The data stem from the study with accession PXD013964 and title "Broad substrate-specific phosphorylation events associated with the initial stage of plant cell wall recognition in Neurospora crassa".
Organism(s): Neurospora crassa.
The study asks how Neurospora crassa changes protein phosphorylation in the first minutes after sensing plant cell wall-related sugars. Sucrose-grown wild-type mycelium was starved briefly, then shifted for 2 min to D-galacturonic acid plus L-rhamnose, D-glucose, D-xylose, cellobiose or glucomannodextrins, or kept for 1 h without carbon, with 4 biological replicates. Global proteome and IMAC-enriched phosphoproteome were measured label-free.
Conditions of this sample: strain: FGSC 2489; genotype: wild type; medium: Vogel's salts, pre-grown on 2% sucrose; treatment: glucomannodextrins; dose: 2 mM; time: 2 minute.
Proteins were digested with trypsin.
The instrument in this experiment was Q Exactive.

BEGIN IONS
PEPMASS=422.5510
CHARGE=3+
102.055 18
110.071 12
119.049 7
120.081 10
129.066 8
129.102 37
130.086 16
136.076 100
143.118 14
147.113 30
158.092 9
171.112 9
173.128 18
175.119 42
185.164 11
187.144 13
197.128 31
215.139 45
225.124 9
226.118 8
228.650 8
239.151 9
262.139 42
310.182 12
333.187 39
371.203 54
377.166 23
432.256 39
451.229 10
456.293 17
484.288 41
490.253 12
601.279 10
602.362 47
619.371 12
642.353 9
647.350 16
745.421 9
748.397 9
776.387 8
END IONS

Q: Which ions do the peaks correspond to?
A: 102.055 = imm(E), 120.081 = b2-17^2, 129.102 = y1-18, 130.086 = y1-17, 136.076 = imm(Y), 147.113 = y1, 239.151 = b2-17, 262.139 = y2, 371.203 = b3, 377.166 = y3, 456.293 = a4, 484.288 = b4, 490.253 = y4, 601.279 = y5-18, 647.350 = b5, 748.397 = a6, 776.387 = b6

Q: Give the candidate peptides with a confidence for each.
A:
* VRDLYEIDDK [firm]

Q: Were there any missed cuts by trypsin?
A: The sequence shows 1: after R2.

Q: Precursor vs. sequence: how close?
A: The computed m/z is 422.5506; the error is therefore +1.0 ppm.